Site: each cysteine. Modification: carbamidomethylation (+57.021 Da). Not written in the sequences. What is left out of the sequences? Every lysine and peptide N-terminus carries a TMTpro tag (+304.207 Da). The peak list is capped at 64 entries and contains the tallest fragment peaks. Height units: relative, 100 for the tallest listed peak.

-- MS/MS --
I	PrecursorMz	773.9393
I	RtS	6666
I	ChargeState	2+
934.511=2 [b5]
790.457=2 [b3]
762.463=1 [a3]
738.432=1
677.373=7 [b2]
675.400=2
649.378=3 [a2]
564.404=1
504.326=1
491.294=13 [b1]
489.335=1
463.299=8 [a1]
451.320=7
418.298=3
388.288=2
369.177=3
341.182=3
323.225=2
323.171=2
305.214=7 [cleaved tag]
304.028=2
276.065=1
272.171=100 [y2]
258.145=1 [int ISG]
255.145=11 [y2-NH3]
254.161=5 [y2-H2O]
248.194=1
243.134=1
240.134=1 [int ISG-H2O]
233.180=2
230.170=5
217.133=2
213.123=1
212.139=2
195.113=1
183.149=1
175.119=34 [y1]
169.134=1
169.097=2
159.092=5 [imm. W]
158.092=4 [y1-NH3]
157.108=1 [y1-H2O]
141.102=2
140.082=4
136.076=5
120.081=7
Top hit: WWISGILDPR (confidence 99%)
Mods: only the fixed ones | Formula: C68[13C]7H112N16[15N]2O17 | Calculated mass: 1545.8628 Da | Explained intensity: 75% | Backbone bonds with an ion: 6 of 9 | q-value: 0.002 | Protein match: Acyl-CoA dehydrogenase family, member 10 (Acad10, A0ABZ3NNP8) | Protein positions: 825-834 | Organism: Rattus norvegicus | Observed mass: 1545.864 Da | Residues the ladder does not order: S4-G5, I6-D8

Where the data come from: The sample comes from Rattus norvegicus. The sample: strain: Wistar (RjHan:WI), male; material: liver; fraction: 1. The protease used was trypsin. Instrument: Q Exactive HF (fragmentation by HCD).